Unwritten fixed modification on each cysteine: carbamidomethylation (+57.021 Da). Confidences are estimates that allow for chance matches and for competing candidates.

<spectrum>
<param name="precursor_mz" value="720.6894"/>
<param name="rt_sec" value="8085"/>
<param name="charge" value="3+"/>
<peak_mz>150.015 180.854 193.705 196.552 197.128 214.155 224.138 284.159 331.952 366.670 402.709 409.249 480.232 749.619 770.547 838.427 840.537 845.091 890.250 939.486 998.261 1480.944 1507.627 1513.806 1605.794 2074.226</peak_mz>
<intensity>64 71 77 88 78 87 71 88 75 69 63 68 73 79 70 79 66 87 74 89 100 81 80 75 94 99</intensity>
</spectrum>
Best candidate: TTVLLADMNDFTTVNDVYK (60%) or something unlisted (40%)
Interpreted peaks: 409.249 y3, 838.427 y7, 939.486 y8, 284.159 b3-H2O

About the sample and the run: In terms of species, the sample is from Sparus aurata. Digested with trypsin. What were the spectra measured on? Q Exactive.